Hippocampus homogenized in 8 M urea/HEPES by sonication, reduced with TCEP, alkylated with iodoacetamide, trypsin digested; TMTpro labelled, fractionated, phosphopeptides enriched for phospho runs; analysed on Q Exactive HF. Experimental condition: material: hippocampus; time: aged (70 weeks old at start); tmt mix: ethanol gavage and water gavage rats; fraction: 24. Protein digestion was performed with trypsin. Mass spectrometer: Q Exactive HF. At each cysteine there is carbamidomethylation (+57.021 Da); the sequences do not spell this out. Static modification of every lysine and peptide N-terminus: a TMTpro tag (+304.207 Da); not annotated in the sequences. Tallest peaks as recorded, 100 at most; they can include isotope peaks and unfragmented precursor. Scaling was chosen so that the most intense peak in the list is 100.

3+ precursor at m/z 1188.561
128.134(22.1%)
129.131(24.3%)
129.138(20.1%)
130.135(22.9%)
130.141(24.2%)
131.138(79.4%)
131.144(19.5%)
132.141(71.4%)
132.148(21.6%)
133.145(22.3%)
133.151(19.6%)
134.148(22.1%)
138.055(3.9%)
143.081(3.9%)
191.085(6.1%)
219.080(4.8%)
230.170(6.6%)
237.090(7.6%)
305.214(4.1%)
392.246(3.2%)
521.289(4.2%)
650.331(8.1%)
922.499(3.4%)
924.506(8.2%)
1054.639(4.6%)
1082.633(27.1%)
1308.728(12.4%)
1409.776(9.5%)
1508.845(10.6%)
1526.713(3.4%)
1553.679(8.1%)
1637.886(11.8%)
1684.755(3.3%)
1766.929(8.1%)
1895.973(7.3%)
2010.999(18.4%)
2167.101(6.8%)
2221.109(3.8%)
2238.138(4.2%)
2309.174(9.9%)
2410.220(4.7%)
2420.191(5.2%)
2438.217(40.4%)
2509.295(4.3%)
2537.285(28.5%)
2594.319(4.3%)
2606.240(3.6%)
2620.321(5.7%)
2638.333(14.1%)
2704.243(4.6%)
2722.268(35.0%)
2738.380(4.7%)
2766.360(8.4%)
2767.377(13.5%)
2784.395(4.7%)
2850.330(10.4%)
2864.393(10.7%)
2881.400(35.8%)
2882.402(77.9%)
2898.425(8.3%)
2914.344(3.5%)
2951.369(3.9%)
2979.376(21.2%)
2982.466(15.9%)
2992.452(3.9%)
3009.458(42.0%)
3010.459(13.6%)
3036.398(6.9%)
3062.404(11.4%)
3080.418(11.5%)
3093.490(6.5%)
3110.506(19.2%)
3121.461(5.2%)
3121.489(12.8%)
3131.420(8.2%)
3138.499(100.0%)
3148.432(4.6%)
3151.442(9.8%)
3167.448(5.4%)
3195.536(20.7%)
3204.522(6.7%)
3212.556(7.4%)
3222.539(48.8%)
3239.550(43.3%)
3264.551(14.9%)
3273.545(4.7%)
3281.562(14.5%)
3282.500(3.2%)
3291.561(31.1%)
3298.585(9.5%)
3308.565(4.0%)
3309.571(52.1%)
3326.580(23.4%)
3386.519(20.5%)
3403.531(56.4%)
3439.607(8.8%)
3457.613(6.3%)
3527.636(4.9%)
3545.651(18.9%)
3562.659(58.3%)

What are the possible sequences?
SEEKPETVEEEDRAAEVTEDQETSMS
ID confidence: near certain, 99%

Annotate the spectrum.
237.090: y2 +MS
1553.679: y14
2914.344: y23
392.246: b1 +S
521.289: b2 +E
650.331: b3 +E
1082.633: b4 +K
1308.728: b6 +PE
1409.776: b7 +T
1508.845: b8 +V
1637.886: b9 +E
1766.929: b10 +E
1895.973: b11 +E
2010.999: b12 +D
2167.101: b13 +R
2238.138: b14 +A
2309.174: b15 +A
2438.217: b16 +E
2537.285: b17 +V
2638.333: b18 +T
2882.402: b20 +ED
219.080: y2-H2O
2221.109: b14-NH3
2420.191: b16-H2O
2620.321: b18-H2O
2864.393: b20-H2O
2992.452: b21-H2O
3121.489: b22-H2O
3222.539: b23-H2O
3309.571: b24-H2O
1054.639: a4
2410.220: a16
2509.295: a17
305.214: whole tag
128.134: reporter
129.131: reporter
129.138: reporter
130.135: reporter
130.141: reporter
131.138: reporter
131.144: reporter
132.141: reporter
132.148: reporter
133.145: reporter
133.151: reporter
134.148: reporter

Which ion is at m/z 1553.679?
Ion: y14. m/z: 1553.679. Corresponds to the last 14 residues (RAAEVTEDQETSMS), charge 1+.